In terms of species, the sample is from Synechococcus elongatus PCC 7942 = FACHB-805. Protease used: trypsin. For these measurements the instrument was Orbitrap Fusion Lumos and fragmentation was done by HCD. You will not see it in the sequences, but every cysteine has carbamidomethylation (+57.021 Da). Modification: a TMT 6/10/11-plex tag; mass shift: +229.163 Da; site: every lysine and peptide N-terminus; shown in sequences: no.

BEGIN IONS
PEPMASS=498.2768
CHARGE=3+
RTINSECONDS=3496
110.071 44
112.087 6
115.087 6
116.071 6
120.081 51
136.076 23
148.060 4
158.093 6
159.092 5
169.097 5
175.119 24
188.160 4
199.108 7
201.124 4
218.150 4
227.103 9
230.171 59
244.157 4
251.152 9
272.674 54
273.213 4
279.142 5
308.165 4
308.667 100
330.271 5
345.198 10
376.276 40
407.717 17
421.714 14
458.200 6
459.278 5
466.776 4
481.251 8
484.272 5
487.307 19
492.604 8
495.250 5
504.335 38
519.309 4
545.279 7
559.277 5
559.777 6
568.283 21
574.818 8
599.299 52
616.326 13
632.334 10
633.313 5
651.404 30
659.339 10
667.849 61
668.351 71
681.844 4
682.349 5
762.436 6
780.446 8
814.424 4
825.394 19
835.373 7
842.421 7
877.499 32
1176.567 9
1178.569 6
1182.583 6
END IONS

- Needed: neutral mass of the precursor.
  The neutral mass is 1491.809 Da, from (m/z − 1.00728) × 3.

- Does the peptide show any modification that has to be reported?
  None to report.

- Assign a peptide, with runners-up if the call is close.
  DRDPEFQK
Assignment confidence: 99%
Alternative assignments: none

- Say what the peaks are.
  112.087 imm R-NH3 | 120.081 imm F | 199.108 int(PE-CO) | 227.103 int(PE) | 230.171 cleaved tag | 244.157 y2-NH3(2+) | 251.152 b2(2+) | 308.667 b3(2+) | 345.198 b1 | 376.276 y1 | 421.714 b5(2+) | 484.272 b2-NH3 | 487.307 y2-NH3 | 492.604 precursor-NH3(3+) | 495.250 b6(2+) | 504.335 y2 | 559.277 b7(2+) | 559.777 b7(2+) M+1 | 574.818 y7(2+) | 599.299 b3-NH3 | 616.326 b3 | 651.404 y3 | 762.436 y4-H2O | 780.446 y4 | 814.424 a5 | 825.394 b5-NH3 | 842.421 b5 | 877.499 y5

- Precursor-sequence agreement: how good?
  The mass error is -0.1 ppm, as the calculated m/z is 498.2769.

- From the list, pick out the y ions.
  y1, y2, y3, y4, y5 and y7.

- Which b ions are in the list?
  b1, b2, b3, b5, b6 and b7.

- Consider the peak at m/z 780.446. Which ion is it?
  m/z 780.446 represents y4, namely the last 4 residues (EFQK), charge 1+.